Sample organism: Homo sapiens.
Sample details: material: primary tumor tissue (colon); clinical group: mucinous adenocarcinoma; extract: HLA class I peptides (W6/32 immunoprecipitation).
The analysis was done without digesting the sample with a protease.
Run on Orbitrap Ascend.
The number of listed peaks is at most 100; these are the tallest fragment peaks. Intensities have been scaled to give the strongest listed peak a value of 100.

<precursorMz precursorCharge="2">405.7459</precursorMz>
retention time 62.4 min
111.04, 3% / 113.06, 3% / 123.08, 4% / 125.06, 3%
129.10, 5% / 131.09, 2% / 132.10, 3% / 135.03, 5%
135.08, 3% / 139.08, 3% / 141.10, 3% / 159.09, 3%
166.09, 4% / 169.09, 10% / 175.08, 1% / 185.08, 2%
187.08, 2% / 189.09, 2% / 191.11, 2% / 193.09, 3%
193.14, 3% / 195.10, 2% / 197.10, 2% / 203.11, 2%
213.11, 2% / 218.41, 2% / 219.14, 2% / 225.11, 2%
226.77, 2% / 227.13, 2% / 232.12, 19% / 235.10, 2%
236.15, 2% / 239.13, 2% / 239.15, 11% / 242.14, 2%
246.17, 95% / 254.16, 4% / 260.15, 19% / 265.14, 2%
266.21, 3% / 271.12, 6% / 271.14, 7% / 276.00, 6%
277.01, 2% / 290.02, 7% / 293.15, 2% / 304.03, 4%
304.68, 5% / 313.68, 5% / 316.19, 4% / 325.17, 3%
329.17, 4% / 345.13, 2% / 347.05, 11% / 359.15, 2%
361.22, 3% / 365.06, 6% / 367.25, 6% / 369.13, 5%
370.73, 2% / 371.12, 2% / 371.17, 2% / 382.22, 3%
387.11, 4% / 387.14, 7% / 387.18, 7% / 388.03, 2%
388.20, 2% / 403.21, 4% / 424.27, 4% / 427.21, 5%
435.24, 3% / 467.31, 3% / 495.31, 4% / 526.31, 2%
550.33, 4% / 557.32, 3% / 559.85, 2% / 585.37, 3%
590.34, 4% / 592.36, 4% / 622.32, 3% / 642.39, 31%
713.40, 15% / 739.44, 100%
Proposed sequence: APGRLPSL
Probability correct: 98%
Also possible: -
Theoretical neutral mass: 809.4759 Da
Error: +1.6 ppm
Intensity explained: 33%
Bonds covered: 7 of 7
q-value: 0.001
From protein: Carbohydrate sulfotransferase 13 (CHST13, Q8NET6)
Position in protein: 145-152
Taxon: Homo sapiens
Order not fixed by the main ion series: none
What each peak is: 132.10 -> y1, 141.10 -> a2, 219.14 -> y2, 239.15 -> b5-18^2, 316.19 -> y3, 361.22 -> y7-18^2, 367.25 -> internal-RLP, 382.22 -> b4, 424.27 -> internal-PGRL, 467.31 -> a5, 495.31 -> b5, 585.37 -> y5, 592.36 -> b6, 642.39 -> y6, 739.44 -> y7